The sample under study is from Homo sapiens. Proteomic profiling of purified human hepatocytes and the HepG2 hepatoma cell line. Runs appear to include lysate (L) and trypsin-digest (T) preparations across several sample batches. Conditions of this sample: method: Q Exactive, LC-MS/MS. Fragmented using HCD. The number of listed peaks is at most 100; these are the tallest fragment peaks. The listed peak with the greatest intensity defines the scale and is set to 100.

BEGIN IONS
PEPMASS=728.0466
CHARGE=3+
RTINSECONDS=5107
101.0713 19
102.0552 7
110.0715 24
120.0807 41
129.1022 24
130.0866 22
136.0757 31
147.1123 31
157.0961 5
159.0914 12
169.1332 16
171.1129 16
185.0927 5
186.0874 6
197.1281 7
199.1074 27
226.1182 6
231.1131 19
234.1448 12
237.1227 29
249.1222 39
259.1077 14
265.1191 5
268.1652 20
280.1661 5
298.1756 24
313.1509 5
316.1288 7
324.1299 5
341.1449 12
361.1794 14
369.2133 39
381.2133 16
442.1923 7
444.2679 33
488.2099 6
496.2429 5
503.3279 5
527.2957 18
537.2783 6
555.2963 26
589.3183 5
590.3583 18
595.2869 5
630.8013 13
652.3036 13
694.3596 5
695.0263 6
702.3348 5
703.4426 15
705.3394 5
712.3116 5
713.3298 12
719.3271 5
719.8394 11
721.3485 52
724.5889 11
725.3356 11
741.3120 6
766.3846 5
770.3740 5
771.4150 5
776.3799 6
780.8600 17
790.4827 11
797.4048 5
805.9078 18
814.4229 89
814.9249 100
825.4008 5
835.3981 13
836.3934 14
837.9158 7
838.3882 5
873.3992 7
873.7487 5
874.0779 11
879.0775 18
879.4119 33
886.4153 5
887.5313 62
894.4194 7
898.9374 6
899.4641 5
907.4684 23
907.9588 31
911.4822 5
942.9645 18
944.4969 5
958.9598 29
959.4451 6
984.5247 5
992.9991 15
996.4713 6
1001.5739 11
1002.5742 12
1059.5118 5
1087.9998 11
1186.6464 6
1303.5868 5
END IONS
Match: TPVAWPSQEGQNPSLSSIRK (99%)
Elemental formula: C95H152N28O31
Explained intensity: 48%
Bonds covered: 13 of 19
Protein match: Carbamoyl-phosphate synthase [ammonia], mitochondrial (CPS1, P31327)
Position in protein: 1406-1425
Observed mass: 2181.118 Da
Order not shown by the fragments: P6-E9, G10-Q11, S17-R19
Peak labels: immonium Q at 101.0713; immonium E at 102.0552; y1-H2O at 129.1022; y1-NH3 at 130.0866; y1 at 147.1123; immonium W at 159.0914; a2 at 171.1129; b2 at 199.1074; int PVA at 268.1652; b3-H2O at 280.1661; b3 at 298.1756; int PSQ at 313.1509; b4 at 369.2133; int PSQE at 442.1923; y8++ at 444.2679; y4 at 503.3279; a5 at 527.2957; b5-H2O at 537.2783; b5 at 555.2963; y5 at 590.3583; y19+++ at 694.3596; y6 at 703.4426; y7 at 790.4827; y15-NH3++ at 805.9078; y15++ at 814.4229; y15++ 13C at 814.9249; y8 at 887.5313; y16-NH3++ at 898.9374; y16++ at 907.4684; b9 at 996.4713; y9 at 1001.5739; y9 13C at 1002.5742; y11 at 1186.6464